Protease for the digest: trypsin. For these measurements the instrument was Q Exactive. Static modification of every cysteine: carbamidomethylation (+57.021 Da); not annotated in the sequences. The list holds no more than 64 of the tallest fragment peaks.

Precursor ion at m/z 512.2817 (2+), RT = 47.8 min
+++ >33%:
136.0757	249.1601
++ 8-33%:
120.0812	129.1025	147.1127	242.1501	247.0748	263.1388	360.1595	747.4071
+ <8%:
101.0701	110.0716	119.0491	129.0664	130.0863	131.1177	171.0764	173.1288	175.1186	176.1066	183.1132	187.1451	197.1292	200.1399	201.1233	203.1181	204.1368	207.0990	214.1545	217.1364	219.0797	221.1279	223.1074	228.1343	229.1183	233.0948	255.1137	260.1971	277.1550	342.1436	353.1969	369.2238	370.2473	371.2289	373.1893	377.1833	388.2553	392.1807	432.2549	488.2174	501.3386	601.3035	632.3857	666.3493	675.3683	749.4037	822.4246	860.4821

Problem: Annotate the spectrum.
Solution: 147.1127 = y1 +K; 260.1971 = y2 +I; 388.2553 = y3 +Q; 501.3386 = y4 +L; 632.3857 = y5 +M; 747.4071 = y6 +D; 860.4821 = y7 +I; 277.1550 = b2 +YI; 392.1807 = b3 +D; 129.1025 = y1-H2O; 130.0863 = y1-NH3; 370.2473 = y3-H2O; 371.2289 = y3-NH3; 249.1601 = a2; 201.1233 = internal-ID-CO; 214.1545 = internal-LQ-CO; 219.0797 = internal-DM-CO; 229.1183 = internal-ID; 242.1501 = internal-LQ; 247.0748 = internal-DM; 360.1595 = internal-IDM; 373.1893 = internal-MLQ; 488.2174 = internal-DMLQ; 101.0701 = imm(Q); 136.0757 = imm(Y)

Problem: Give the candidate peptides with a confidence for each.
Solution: YIDMLQIK
Estimated probability: 99%